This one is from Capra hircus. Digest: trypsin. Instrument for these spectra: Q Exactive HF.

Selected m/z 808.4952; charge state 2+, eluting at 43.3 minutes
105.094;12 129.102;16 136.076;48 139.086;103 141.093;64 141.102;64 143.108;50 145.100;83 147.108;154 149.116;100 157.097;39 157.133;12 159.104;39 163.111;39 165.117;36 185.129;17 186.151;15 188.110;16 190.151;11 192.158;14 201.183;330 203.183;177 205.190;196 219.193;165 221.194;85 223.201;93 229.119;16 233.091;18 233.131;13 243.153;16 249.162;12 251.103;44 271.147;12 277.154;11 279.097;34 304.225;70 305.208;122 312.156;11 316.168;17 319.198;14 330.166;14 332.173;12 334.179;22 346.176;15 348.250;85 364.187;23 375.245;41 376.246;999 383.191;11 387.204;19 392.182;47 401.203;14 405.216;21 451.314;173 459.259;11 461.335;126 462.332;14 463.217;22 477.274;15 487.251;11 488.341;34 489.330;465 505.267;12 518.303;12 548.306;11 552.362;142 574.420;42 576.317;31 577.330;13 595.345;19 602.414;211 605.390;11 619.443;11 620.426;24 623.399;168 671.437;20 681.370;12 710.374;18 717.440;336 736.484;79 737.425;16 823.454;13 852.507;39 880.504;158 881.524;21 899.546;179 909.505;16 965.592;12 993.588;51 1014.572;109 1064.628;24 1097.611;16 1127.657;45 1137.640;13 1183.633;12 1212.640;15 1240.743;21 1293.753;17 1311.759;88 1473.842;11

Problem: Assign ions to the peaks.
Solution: 451.314 y1, 552.362 y2, 623.399 y3, 736.484 y4, 899.546 y5, 1014.572 y6, 1127.657 y7, 1240.743 y8, 376.246 b1, 489.330 b2, 602.414 b3, 717.440 b4, 880.504 b5, 993.588 b6, 1064.628 b7, 605.390 y3-H2O, 348.250 a1, 461.335 a2, 574.420 a3, 852.507 a5, 965.592 a6, 157.133 int. IA-CO, 185.129 int. IA, 229.119 int. LN[+0.9840], 251.103 int. N[+0.9840]Y-CO, 277.154 int. YI, 279.097 int. N[+0.9840]Y, 392.182 int. LN[+0.9840]Y, 463.217 int. N[+0.9840]YIA, 136.076 immonium Y, 305.208 tag ion

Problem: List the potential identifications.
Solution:
* [+304.2054]-AILN[+0.9840]YIATK[+304.2054] - high, 99%

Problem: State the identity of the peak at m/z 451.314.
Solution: Ion: y1. m/z: 451.314. Corresponds to the last residue (K), charge 1+.

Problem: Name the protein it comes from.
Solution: Glutathione S-transferase (A0A8C2P869), residues 71 to 79 (not unique: other genes encoding it, 4).